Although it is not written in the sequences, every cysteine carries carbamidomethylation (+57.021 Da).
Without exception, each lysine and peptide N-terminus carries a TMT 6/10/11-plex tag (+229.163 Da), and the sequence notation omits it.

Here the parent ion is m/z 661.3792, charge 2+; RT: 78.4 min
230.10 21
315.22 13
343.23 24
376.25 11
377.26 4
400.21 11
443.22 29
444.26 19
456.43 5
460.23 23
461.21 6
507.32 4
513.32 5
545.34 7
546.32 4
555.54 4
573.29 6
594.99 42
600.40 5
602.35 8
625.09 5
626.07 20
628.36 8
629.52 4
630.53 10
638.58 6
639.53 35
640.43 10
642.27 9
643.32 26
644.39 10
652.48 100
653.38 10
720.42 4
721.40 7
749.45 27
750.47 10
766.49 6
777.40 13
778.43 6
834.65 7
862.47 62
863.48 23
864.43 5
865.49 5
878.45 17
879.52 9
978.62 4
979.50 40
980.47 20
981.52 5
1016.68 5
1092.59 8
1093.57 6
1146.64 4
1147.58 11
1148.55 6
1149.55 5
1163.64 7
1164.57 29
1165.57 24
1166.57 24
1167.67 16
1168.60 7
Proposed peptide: LTTGFLPGMR
ID confidence: 99%
Modified residues: only the fixed ones; Error: +0.9 ppm; Backbone bonds with an ion: 8 of 9; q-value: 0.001; Organism: Synechococcus elongatus; Observed mass: 1320.744 Da; Residues the ladder does not order: P7-G8
Explained peaks: 460.23 y4, 573.29 y5, 720.42 y6, 777.40 y7, 878.45 y8, 979.50 y9, 343.23 b1, 444.26 b2, 545.34 b3, 602.35 b4, 749.45 b5, 862.47 b6, 1016.68 b8, 1147.58 b9, 443.22 y4-NH3, 315.22 a1, 721.40 a5, 652.48 precursor-H2O 2+, 461.21 y4 M+1, 750.47 b5 M+1, 778.43 y7 M+1, 863.48 b6 M+1, 879.52 y8 M+1, 980.47 y9 M+1, 1148.55 b9 M+1

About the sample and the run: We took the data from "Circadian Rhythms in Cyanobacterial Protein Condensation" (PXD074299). The sample material stems from Synechococcus elongatus PCC 7942 = FACHB-805. Recorded for this sample: strain: PCC 7942; time: dusk; extract: soluble supernatant fraction. Digestion was done with trypsin. Acquired on Orbitrap Fusion Lumos with CID. MS2 resolution: low (0.5 m/z tolerance).